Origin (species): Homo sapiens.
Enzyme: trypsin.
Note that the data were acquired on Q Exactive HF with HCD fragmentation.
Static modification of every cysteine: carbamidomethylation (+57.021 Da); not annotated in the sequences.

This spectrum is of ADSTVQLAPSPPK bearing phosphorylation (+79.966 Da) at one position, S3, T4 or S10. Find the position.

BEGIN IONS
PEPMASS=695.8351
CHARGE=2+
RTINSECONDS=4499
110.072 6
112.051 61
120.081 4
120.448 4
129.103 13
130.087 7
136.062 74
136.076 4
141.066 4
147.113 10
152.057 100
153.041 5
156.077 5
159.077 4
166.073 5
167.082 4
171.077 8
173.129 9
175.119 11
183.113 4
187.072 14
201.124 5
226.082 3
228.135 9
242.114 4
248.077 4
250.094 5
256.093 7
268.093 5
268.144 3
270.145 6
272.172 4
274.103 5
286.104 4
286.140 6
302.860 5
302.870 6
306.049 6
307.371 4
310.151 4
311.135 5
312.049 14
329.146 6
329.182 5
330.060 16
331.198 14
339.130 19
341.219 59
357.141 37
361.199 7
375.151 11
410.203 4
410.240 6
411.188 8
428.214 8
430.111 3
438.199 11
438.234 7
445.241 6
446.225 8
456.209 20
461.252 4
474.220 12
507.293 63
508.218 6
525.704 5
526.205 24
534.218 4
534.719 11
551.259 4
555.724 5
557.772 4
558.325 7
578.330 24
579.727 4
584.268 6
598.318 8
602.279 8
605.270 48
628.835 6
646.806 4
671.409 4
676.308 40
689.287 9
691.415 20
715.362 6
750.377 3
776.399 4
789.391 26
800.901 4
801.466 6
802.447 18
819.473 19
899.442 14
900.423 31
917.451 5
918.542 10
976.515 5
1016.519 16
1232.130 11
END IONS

A fit to y5 at 605.270, y6 at 676.308 and y7 at 789.391 is obtained with S10 and not with T4. The fragment evidence, y5 at 605.270, y6 at 676.308 and y7 at 789.391, agrees with S10 but not with S3. S10 bears the modification, and the peptide is ADSTVQLAPS[+79.9663]PPK.

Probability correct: 0.99
Peak annotations: 129.103 [y1-H2O] | 130.087 [y1-NH3] | 147.113 [y1] | 159.077 [a2] | 173.129 [int(TV-CO)] | 183.113 [int(TV-H2O)] | 187.072 [b2] | 201.124 [int(TV)] | 228.135 [int(VQ)] | 256.093 [b3-H2O] | 274.103 [b3] | 329.182 [int(TVQ)] | 341.219 [y3] | 357.141 [b4-H2O] | 375.151 [b4] | 410.240 [y4-H3PO4] | 446.225 [a5] | 456.209 [b5-H2O] | 474.220 [b5] | 507.293 [y5-H3PO4] | 508.218 [y4] | 578.330 [y6-H3PO4] | 584.268 [b6-H2O] | 602.279 [b6] | 605.270 [y5] | 676.308 [y6] | 691.415 [y7-H3PO4] | 715.362 [b7] | 789.391 [y7] | 819.473 [y8-H3PO4] | 899.442 [y8-H2O] | 900.423 [y8-NH3] | 917.451 [y8] | 918.542 [y9-H3PO4] | 1016.519 [y9]